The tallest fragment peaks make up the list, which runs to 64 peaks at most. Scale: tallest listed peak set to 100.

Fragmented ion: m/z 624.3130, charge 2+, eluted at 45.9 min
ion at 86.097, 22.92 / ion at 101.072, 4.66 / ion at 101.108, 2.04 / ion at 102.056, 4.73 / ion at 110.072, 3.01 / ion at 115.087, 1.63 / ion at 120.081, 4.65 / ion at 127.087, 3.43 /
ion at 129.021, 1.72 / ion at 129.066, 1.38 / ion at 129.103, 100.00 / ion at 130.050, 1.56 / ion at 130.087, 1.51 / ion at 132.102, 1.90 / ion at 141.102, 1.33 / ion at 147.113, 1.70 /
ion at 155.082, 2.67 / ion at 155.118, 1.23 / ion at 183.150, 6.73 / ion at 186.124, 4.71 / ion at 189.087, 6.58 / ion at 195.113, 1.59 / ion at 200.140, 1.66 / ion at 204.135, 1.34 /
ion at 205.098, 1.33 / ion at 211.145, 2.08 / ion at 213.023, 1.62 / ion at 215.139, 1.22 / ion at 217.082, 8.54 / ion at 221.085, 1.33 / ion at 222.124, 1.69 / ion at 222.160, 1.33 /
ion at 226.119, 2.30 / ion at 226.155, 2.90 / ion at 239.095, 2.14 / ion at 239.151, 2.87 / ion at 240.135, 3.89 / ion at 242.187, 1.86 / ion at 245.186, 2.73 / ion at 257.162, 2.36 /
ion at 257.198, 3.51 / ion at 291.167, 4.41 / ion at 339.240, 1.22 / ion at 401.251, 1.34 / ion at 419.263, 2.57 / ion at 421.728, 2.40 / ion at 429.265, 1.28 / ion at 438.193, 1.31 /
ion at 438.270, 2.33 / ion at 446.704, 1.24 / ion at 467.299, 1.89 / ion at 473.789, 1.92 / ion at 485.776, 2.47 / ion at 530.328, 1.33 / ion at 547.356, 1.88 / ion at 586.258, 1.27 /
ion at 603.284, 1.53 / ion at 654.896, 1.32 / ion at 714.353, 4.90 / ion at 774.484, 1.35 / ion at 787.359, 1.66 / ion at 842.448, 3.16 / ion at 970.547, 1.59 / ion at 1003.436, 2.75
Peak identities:
| m/z | ion |
|---|---|
| 132.102 | y1 |
| 245.186 | y2 |
| 217.082 | b2 |
| 438.193 | b8(2+) |
| 1003.436 | b9 |
| 189.087 | a2 |
| 86.097 | L/I immonium |
| 101.072 | Q immonium |
| 101.108 | K immonium |
| 102.056 | E immonium |
Peptide: SEEGKSQEQIL, probability 90%
Calculated mass: 1246.6041 Da | Explained intensity: 21% | Bond coverage: 4 of 10 | Observed mass: 1246.611 Da

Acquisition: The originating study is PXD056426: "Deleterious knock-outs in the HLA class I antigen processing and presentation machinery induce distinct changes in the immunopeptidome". The sample derives from Homo sapiens. Sample conditions: strain: HAP1; material: cultured cells; extract: HLA class I immunopeptides (W6/32 immunoprecipitation). No protease digestion was performed before the peptides were measured. The spectra come from Q Exactive HF, and fragmentation was by HCD.